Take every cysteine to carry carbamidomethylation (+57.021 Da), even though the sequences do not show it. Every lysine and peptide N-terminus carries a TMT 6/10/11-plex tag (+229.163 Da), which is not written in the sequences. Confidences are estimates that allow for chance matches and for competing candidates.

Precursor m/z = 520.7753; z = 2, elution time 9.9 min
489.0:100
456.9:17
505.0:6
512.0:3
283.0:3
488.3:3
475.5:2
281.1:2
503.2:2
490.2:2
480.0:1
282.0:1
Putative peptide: M[Oxidation]TGM[Oxidation]ALR - low, 60%
Fragment ions: 488.3 (y4-H2O)

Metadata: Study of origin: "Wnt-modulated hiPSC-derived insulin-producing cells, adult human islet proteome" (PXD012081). Material from Homo sapiens was analysed. Conditions of this sample: run type: fraction series; material: hiPSC-derived pancreatic endocrine cells and adult pancreatic islets (mixed in TMT pool); extract: basic pH reversed-phase peptide fraction. Enzymatic digestion was performed using trypsin. The instrument was Orbitrap Fusion, and the fragmentation method was CID. Fragments were measured at unit resolution, so match them within 0.5 m/z.